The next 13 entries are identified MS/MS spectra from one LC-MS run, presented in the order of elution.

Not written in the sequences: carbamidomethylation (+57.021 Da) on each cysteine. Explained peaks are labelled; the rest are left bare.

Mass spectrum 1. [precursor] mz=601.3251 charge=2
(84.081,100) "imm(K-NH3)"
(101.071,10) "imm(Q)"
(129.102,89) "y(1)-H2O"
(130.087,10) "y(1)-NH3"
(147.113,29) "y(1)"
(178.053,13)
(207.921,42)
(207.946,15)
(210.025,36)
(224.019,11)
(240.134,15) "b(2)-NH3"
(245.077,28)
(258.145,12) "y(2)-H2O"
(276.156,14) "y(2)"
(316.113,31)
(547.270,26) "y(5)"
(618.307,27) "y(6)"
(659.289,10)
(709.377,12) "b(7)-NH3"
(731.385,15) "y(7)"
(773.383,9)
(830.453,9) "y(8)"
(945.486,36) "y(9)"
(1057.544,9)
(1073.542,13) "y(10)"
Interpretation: KQDVLAAAEEK (99%)
Calculated monoisotopic mass: 1200.6350 Da | Order taken from the database: A7-E9

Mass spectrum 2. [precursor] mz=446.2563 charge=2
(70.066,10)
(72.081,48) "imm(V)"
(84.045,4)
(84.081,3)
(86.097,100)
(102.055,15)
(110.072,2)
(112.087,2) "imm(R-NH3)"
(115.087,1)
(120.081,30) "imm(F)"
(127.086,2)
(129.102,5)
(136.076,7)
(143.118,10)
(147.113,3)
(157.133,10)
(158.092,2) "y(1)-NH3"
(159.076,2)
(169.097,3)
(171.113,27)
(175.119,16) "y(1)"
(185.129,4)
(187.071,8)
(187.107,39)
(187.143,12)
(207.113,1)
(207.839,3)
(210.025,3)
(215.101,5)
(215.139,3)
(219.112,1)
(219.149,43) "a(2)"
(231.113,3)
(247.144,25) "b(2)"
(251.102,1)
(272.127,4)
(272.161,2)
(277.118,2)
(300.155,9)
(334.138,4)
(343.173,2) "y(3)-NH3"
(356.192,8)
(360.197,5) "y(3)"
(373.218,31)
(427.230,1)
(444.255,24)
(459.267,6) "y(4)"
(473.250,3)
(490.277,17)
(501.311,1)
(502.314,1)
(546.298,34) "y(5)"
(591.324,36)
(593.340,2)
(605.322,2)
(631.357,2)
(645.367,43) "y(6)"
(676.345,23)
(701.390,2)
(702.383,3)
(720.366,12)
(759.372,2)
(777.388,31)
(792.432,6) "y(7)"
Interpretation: VFVSVANR (99%)
Calculated monoisotopic mass: 890.4974 Da | Order taken from the database: A6-N7

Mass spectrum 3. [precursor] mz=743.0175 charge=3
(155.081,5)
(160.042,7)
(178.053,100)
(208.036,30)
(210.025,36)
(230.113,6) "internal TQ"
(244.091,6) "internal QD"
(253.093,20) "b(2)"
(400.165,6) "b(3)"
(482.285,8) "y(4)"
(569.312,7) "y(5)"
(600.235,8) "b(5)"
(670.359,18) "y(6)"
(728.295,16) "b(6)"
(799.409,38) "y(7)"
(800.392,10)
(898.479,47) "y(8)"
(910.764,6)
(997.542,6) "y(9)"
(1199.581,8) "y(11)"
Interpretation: DHFEAQATQDSVVETSGHLR (99%)
Calculated monoisotopic mass: 2226.0301 Da | Order taken from the database: D1-H2, E4-A5, A7-Q9, D10-S11, G17-R20

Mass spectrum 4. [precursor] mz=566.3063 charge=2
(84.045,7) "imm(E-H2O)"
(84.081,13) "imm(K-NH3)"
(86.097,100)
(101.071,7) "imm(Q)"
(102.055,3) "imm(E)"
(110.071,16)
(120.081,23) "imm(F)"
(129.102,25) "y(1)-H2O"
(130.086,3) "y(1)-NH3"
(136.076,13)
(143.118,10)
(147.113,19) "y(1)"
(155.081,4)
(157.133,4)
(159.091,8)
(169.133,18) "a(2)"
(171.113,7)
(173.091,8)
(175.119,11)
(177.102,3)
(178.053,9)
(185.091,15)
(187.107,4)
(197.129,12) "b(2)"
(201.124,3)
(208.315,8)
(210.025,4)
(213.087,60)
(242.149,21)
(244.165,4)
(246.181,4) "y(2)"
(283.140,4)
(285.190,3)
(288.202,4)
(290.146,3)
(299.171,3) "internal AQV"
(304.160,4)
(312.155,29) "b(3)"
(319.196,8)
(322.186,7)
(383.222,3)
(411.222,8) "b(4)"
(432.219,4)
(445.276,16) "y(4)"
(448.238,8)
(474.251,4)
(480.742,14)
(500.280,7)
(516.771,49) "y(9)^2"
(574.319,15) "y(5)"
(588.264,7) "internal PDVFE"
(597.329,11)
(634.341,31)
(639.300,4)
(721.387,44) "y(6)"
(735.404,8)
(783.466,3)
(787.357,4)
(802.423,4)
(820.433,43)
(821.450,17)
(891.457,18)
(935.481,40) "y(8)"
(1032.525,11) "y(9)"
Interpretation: VPDVFEAQVK (99%)
Calculated monoisotopic mass: 1130.5972 Da | Order taken from the database: A7-Q8
Probable co-eluting peptide: AGLAWSVETAK (2+), giving b(3) 242.149, y(3) 319.196, y(4) 448.238, y(6) 634.341, y(8) 891.457

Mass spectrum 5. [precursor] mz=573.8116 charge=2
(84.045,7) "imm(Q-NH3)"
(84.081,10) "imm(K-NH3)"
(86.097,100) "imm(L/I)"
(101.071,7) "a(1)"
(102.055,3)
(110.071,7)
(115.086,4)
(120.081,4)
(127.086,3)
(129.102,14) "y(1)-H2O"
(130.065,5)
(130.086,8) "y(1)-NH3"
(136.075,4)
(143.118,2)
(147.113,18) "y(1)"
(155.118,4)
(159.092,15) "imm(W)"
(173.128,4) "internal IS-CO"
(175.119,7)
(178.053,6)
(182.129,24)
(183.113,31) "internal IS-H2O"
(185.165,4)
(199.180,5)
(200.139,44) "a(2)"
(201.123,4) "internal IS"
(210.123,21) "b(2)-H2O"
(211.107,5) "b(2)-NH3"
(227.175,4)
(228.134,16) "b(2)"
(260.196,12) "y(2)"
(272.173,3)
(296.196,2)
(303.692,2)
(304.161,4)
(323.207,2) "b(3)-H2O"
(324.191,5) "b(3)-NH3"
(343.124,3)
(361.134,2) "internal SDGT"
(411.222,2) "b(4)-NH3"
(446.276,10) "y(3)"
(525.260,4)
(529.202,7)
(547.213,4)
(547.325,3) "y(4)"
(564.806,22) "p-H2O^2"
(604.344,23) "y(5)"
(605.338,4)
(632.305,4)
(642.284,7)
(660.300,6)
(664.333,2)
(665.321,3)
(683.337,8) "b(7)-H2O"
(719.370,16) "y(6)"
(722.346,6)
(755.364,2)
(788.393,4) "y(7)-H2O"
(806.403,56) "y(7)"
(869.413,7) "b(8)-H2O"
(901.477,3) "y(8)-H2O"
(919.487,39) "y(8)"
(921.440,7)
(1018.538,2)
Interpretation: QVISDGTWLK (99%)
Calculated monoisotopic mass: 1145.6081 Da | Order taken from the database: Q1-V2

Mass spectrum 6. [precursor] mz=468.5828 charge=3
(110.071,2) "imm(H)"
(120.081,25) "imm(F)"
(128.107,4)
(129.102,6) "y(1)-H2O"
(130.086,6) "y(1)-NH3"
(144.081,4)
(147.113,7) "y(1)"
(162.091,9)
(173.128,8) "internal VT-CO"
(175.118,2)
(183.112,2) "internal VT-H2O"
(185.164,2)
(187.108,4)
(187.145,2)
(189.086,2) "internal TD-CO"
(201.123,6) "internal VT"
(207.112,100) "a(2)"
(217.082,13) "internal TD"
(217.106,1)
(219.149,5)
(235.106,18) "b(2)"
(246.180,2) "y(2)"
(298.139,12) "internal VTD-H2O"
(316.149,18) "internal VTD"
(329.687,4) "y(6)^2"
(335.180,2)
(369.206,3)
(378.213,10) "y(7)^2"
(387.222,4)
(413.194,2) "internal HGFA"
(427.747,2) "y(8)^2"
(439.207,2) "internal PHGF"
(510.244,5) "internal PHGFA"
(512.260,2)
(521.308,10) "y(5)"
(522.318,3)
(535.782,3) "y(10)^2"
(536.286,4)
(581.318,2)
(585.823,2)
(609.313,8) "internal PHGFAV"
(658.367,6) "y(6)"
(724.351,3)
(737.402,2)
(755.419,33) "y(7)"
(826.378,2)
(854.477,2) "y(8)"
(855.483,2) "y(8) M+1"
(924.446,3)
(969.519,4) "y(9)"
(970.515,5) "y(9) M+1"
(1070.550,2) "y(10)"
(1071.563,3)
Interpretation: SFVTDVPHGFAVK (99%)
Calculated monoisotopic mass: 1402.7245 Da | Order taken from the database: S1-F2, G9-A11

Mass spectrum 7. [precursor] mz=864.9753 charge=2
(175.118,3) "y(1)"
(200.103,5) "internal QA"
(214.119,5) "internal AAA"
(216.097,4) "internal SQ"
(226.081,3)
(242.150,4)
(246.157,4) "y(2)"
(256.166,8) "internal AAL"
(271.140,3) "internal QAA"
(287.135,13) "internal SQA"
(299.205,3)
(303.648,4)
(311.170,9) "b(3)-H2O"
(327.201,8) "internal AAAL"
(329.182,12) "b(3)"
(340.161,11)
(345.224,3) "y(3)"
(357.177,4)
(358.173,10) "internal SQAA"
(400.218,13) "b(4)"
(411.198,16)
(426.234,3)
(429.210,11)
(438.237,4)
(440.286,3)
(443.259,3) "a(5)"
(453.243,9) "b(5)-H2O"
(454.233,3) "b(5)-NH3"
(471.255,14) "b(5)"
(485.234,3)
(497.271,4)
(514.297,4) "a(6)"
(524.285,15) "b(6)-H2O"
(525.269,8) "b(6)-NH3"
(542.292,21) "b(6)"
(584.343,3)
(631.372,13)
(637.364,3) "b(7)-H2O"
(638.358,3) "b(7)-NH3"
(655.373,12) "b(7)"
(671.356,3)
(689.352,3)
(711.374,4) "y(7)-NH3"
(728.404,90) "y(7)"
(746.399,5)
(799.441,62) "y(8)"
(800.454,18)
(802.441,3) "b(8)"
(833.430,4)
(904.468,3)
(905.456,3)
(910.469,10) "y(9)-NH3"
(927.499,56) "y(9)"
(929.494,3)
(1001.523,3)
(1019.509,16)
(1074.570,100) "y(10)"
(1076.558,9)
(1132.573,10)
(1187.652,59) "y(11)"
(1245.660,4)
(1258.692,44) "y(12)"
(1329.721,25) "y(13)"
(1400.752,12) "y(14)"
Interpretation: LSQAAALFQAPASQVAR (99%)
Calculated monoisotopic mass: 1727.9319 Da | Order taken from the database: L1-Q3, P11-Q14

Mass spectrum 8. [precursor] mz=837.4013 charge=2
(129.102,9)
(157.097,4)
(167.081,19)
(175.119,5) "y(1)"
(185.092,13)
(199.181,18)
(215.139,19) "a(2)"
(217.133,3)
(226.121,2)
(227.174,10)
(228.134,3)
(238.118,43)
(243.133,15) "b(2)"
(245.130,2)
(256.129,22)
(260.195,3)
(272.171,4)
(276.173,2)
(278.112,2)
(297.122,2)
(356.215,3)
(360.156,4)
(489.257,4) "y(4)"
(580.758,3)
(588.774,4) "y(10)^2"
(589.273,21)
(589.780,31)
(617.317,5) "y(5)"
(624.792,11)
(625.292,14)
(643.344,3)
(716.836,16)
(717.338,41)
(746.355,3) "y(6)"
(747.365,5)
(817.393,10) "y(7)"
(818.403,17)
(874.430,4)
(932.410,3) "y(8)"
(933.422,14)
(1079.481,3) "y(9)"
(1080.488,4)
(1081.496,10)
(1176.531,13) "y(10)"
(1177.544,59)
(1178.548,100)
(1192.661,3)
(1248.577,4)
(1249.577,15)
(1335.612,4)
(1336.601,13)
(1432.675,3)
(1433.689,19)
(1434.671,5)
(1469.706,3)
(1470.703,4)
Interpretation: LEPSAPFDAEQGAWR (90%)
Calculated monoisotopic mass: 1672.7845 Da | Order taken from the database: L1-E2, P3-A5, G12-W14

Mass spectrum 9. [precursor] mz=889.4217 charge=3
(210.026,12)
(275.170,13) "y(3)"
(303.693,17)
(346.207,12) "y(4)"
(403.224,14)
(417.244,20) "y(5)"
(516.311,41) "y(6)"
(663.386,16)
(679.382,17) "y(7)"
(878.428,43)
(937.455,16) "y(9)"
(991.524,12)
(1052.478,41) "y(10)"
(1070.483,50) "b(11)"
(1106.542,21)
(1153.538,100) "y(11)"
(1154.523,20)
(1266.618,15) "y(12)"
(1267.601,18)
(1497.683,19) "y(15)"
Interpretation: GHDVFVETGAGVGSSITDEEYVAAGAK (90%)
Calculated monoisotopic mass: 2665.2508 Da | Order taken from the database: G1-G11, G13-S15, G25-K27

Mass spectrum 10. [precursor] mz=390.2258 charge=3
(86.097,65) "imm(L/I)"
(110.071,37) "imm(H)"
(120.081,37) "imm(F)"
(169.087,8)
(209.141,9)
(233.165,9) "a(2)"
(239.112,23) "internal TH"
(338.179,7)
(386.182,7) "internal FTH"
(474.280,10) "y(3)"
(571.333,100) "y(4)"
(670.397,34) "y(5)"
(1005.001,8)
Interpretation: LFTHVPWLR (90%)
Calculated monoisotopic mass: 1167.6553 Da | Order taken from the database: L1-H4, W7-R9

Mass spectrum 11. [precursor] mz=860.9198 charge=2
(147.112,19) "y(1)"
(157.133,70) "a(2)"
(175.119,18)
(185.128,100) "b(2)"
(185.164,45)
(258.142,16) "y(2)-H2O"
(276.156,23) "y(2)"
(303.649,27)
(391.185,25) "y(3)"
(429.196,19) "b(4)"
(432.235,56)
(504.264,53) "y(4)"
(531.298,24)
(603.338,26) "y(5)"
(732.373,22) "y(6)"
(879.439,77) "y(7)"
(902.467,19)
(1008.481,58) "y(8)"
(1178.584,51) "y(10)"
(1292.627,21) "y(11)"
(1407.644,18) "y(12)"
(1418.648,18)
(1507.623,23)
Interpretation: LAEDNGLEFEVLDEK (99%)
Calculated monoisotopic mass: 1719.8203 Da | Order taken from the database: L1-A2, G6-L7

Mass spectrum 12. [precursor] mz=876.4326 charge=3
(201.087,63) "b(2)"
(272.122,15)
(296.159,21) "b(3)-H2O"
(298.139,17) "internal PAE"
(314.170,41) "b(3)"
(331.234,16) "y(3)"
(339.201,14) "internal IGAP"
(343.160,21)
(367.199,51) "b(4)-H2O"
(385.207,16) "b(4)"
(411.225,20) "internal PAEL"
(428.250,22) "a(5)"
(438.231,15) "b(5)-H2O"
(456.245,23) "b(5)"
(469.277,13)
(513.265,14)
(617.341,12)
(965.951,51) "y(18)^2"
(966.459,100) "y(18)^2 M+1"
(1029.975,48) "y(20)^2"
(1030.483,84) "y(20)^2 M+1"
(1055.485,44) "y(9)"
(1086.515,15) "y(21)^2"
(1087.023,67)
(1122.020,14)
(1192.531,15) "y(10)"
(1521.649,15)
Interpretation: EALAAIGAPAELADAAHSTEYDEALK (90%)
Calculated monoisotopic mass: 2626.2762 Da | Order taken from the database: E1-A2, G7-A8, P9-A16, S18-E23, A24-K26

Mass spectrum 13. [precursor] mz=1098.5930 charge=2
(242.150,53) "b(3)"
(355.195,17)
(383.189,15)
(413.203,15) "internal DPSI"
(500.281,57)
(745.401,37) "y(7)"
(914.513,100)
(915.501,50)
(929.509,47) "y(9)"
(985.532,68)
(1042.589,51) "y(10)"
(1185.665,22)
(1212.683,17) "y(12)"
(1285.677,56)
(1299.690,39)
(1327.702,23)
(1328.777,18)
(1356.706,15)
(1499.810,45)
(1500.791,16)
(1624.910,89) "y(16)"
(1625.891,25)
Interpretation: GALQSDPSIDAVLALNSQVAAR (90%)
Calculated monoisotopic mass: 2195.1546 Da | Order taken from the database: G1-L3, Q4-D6, P7-D10, A11-V12, A14-L15, N16-R22
Probable co-eluting peptide: ELAPDGITVNTVAPGFIPVER (2+), giving y(4) 500.281, y(8) 914.513, y(11) 1185.665, y(14) 1499.810

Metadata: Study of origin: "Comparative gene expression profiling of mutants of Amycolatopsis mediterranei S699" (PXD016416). This sample is of Amycolatopsis mediterranei S699 origin. The sample: material: cells. Cleavage enzyme: trypsin. The experiment used Q Exactive as its mass spectrometer.